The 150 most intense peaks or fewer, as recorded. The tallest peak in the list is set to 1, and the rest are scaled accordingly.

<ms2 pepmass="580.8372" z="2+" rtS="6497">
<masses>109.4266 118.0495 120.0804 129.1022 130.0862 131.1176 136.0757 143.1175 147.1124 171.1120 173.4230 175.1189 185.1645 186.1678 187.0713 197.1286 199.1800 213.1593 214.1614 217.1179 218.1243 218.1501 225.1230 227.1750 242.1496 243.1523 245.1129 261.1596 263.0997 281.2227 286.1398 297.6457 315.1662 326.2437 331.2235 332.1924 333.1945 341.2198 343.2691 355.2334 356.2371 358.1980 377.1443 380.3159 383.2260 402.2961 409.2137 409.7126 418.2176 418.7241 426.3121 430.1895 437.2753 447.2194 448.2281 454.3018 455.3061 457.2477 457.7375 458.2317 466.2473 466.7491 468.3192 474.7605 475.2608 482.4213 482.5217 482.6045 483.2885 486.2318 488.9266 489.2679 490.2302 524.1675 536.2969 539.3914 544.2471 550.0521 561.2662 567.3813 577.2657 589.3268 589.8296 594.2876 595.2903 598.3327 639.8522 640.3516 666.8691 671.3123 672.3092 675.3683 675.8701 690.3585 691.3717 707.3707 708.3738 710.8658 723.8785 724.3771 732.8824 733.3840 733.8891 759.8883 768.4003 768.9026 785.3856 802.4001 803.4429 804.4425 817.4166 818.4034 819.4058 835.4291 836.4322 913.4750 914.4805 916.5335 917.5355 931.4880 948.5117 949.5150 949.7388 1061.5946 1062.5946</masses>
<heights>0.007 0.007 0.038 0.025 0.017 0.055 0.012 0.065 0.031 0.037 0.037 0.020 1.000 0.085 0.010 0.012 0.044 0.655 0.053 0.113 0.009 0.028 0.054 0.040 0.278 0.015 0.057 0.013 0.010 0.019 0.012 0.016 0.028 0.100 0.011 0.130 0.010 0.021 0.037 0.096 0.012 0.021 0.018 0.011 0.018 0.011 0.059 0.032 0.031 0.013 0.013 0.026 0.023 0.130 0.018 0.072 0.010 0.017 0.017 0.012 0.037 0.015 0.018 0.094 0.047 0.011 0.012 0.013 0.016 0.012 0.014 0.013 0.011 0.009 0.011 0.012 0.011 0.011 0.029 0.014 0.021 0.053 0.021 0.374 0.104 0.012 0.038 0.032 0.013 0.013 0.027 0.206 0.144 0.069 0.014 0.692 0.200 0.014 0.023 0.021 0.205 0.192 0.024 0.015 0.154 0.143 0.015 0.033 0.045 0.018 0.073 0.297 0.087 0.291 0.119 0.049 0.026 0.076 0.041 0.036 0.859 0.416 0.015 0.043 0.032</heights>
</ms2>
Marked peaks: [(120.08, "immonium F"), (129.10, "y1-H2O"), (130.09, "y1-NH3"), (147.11, "y1"), (185.16, "a2"), (186.17, "a2 iso1"), (199.18, "int(IL-CO)"), (213.16, "b2"), (214.16, "b2 iso1"), (218.15, "y2"), (227.18, "int(IL)"), (242.15, "int(LQ)"), (243.15, "int(LQ) iso1"), (261.16, "int(LF)"), (263.10, "int(FD)"), (297.65, "y5²⁺"), (315.17, "y3-NH3"), (326.24, "b3"), (332.19, "y3"), (333.19, "y3 iso1"), (355.23, "int(ILQ)"), (356.24, "int(ILQ) iso1"), (377.14, "int(FDN)"), (409.21, "y7-H2O²⁺"), (409.71, "y7-H2O²⁺ iso1"), (418.22, "y7²⁺"), (430.19, "y4-NH3"), (437.28, "b4-NH3"), (447.22, "y4"), (454.30, "b4"), (455.31, "b4 iso1"), (466.25, "y8-NH3²⁺"), (466.75, "y8-NH3²⁺ iso1"), (468.32, "int(ILQL)"), (474.76, "y8²⁺"), (475.26, "y8²⁺ iso1"), (490.23, "int(LFDN)"), (539.39, "a5"), (567.38, "b5"), (577.27, "y5-NH3"), (594.29, "y5"), (595.29, "y5 iso1"), (707.37, "y6"), (708.37, "y6 iso1"), (817.42, "y7-H2O"), (818.40, "y7-NH3"), (819.41, "y7-NH3 iso1"), (835.43, "y7"), (836.43, "y7 iso1"), (931.49, "y8-NH3"), (948.51, "y8"), (949.52, "y8 iso1"), (1061.59, "y9"), (1062.59, "y9 iso1")]
Shortlist: {"VILQLFDNAK": "99%"}
Chemical formula: C54H89N13O15
Precursor mass error: -0.2 ppm
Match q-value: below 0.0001

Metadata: The sample: material: cell lysate; treatment: vehicle (DMSO); time: 4 h. Cleavage enzyme: trypsin. MS/MS acquired on Orbitrap Fusion.